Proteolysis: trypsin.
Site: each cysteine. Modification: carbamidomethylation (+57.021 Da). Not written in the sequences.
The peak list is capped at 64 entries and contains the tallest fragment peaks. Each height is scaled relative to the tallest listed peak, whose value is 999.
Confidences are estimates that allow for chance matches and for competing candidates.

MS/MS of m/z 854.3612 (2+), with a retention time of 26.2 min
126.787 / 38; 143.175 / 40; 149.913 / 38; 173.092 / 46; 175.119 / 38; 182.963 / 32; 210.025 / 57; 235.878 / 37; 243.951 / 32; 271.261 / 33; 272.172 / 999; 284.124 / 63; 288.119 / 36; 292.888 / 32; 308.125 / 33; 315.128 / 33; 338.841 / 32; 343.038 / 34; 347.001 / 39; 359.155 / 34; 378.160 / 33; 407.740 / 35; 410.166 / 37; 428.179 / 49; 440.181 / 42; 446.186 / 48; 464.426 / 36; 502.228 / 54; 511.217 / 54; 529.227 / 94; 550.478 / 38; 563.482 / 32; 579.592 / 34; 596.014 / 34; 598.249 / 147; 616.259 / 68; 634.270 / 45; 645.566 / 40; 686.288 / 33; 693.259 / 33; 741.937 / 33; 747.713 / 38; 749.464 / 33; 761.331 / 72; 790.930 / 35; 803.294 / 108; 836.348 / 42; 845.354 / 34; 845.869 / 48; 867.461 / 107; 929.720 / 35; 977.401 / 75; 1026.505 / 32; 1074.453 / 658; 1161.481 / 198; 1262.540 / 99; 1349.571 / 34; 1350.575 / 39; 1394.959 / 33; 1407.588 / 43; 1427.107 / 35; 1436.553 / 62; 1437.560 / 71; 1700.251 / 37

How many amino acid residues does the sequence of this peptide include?
It contains 16 residues.

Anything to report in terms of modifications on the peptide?
The answer is no.

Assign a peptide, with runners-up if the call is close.
  ATEGSTSPSECVDDPR: 0.99

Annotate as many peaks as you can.
175.119	y1
272.172	y2
502.228	y4
761.331	y6
977.401	y8
1074.453	y9
1161.481	y10
1262.540	y11
1349.571	y12
173.092	b2
359.155	b4
446.186	b5
634.270	b7
1436.553	b14
284.124	b3-H2O
428.179	b5-H2O
529.227	b6-H2O
616.259	b7-H2O
845.354	p-H2O^2
288.119	internal TEG
1350.575	y12+i
1437.560	b14+i

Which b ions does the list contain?
b2, b4, b5, b7 and b14.

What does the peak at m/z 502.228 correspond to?
You are looking at y4 at m/z 502.228, which corresponds to the last 4 residues (DDPR), charge 1+.

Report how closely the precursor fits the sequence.
The calculated m/z equals 854.3600; accordingly, the error equals +1.5 ppm.

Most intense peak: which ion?
Ion y2 is the peak at m/z 272.172: the last 2 residues (PR), charge 1+.